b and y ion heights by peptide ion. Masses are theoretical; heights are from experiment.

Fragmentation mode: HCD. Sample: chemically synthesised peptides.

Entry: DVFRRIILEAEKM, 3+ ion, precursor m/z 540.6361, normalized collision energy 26
150.058 | 42 <y1>
215.103 | 1 <b2>
278.153 | 12 <y2>
337.690 | 2 <b5^2>
394.232 | 1 <b6^2>
450.774 | 1 <b7^2>
478.233 | 2 <y4>
507.316 | 1 <b8^2>
551.818 | 1 <y9^2>
571.838 | 12 <b9^2>
607.276 | 1 <y5>
607.356 | 19 <b10^2>
671.878 | 100 <b11^2>
720.360 | 1 <y6>
735.925 | 67 <b12^2>

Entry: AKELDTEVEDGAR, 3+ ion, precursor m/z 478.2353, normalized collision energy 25
175.119 | 5 <y1>
200.139 | 5 <b2>
209.606 | 1 <y4^2>
246.156 | 2 <y2>
274.127 | 3 <y5^2>
279.150 | 1 <b5^2>
303.178 | 27 <y3>
323.661 | 14 <y6^2>
329.182 | 3 <b3>
329.674 | 3 <b6^2>
388.183 | 1 <y7^2>
394.195 | 7 <b7^2>
418.204 | 53 <y4>
438.707 | 1 <y8^2>
442.266 | 5 <b4>
443.729 | 3 <b8^2>
508.251 | 1 <b9^2>
547.247 | 100 <y5>
557.293 | 11 <b5>
565.764 | 1 <b10^2>
646.315 | 43 <y6>
658.341 | 11 <b6>
681.331 | 1 <y12^2>
775.358 | 4 <y7>
787.383 | 60 <b7>
876.406 | 1 <y8>
886.452 | 12 <b8>
1015.494 | 1 <b9>

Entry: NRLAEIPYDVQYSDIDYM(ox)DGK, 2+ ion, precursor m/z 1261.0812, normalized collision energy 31
204.134 | 42 <y2>
271.151 | 7 <b2>
319.161 | 31 <y3>
466.197 | 23 <y4>
584.315 | 76 <b5>
629.260 | 33 <y5>
697.399 | 100 <b6>
744.287 | 24 <y6>
857.371 | 11 <y7>
957.515 | 11 <b8>
1072.542 | 98 <b9>
1171.611 | 25 <b10>
1299.669 | 30 <b11>
1462.733 | 22 <b12>
1664.792 | 35 <b14>
1824.763 | 14 <y15>
1892.902 | 38 <b16>